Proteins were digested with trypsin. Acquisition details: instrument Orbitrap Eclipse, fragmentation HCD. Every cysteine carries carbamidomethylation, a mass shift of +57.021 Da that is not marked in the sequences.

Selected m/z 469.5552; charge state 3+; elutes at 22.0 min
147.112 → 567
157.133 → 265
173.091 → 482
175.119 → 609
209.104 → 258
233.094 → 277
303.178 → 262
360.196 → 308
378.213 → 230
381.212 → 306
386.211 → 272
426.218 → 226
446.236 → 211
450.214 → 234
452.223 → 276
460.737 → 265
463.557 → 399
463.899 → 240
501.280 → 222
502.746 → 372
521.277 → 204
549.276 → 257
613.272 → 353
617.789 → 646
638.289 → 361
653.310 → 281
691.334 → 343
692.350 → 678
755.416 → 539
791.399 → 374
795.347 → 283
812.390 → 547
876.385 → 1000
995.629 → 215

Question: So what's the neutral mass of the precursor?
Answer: The m/z less the proton mass (1.00728), all multiplied by 3, is 1405.644 Da.

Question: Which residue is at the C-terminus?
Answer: R, arginine.

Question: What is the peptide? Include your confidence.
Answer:
1) TATEKPGM(ox)EEAAR (confident)

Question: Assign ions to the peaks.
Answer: 173.091 [b2] | 175.119 [y1] | 446.236 [y4] | 463.557 [prec-H2O³⁺] | 502.746 [y9²⁺] | 617.789 [y11²⁺] | 653.310 [y12²⁺] | 812.390 [y8-CH4SO] | 876.385 [y8]

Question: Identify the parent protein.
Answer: NADPH:adrenodoxin oxidoreductase, mitochondrial (Fdxr, A0A8C2LAK7), residues 285 to 297 (other genes whose proteins hold it: 1).

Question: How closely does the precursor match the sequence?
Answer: Theory gives m/z 469.5575; the error is then -5.0 ppm.

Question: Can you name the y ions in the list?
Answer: y1, y4, y8, y9, y11 and y12.